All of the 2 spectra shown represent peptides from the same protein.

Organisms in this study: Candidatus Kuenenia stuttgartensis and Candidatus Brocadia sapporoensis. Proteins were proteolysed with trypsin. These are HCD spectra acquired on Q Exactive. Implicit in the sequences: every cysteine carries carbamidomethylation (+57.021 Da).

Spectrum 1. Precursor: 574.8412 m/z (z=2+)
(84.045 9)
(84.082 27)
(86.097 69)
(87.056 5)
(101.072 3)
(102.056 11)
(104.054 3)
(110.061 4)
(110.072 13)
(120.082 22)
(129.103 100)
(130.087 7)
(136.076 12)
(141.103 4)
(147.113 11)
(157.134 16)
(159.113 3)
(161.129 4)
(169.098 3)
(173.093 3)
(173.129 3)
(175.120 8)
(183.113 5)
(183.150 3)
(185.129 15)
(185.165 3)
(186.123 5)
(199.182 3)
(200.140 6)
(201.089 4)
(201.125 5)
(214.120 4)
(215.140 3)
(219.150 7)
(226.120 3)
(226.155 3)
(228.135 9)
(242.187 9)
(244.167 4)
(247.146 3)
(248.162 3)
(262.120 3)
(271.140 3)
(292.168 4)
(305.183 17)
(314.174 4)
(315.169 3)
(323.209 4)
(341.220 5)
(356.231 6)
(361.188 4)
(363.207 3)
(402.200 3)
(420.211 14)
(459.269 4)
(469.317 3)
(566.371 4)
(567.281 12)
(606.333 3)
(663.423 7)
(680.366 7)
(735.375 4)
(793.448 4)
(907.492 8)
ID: LKNIIFN(deam)GTK
Reliability: 0.99
Ions assigned: {"129.103": "y1-18", "86.097": "immonium L/I", "84.082": "immonium K-17", "120.082": "immonium F", "305.183": "y3", "420.211": "y4", "567.281": "y5", "147.113": "y1", "242.187": "b2", "907.492": "y8", "130.087": "y1-17", "680.366": "y6", "356.231": "b3", "87.056": "immonium N", "341.220": "int(NII)", "793.448": "y7", "469.317": "b4", "248.162": "y2", "402.200": "y4-18"}

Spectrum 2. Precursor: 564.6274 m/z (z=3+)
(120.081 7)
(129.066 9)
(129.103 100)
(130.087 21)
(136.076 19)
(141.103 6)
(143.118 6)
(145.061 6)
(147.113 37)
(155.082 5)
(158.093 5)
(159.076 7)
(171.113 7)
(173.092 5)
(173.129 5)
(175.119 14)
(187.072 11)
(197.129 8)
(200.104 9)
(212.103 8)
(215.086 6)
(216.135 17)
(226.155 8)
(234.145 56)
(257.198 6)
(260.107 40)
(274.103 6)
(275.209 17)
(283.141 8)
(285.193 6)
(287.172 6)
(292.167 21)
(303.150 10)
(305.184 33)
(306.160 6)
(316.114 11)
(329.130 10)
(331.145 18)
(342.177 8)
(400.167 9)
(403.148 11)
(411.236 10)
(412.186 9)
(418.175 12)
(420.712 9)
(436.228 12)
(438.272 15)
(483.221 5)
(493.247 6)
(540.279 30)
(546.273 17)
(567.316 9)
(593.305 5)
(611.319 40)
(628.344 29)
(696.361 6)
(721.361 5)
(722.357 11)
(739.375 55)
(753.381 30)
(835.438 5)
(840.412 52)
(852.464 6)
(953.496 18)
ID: KPNAEAQLSGEEYKK
Reliability: 0.99
Ions assigned: {"129.103": "y1-18", "739.375": "b7", "840.412": "y7", "611.319": "b6", "147.113": "y1", "540.279": "b5", "753.381": "y6", "292.167": "int(YK)", "130.087": "y1-17", "136.076": "immonium Y", "953.496": "y8", "275.209": "y2", "438.272": "y3", "187.072": "int(GE)", "316.114": "int(GEE)", "403.148": "int(SGEE)", "411.236": "b4", "420.712": "y7^2", "200.104": "int(AQ)", "567.316": "y4", "412.186": "int(PNAE)", "212.103": "int(PN)", "226.155": "b2", "283.141": "int(PNA)", "159.076": "int(GE-28)", "306.160": "b6^2", "145.061": "int(SG)", "274.103": "int(SGE)", "696.361": "y5", "257.198": "y2-18", "852.464": "b8", "483.221": "int(PNAEA)", "593.305": "b6-18", "835.438": "b8-17", "721.361": "b7-18"}

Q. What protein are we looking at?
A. Strongly similar to cd1 nitrite reductase NirS (nirS, Q1Q4F5, Kuenenia stuttgartiensis).

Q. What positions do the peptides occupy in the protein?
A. KPNAEAQLSGEEYKK (38-52), LKNIIFNGTK (158-167).

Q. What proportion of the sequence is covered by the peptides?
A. Covered: 25 of 621 residues = 4%.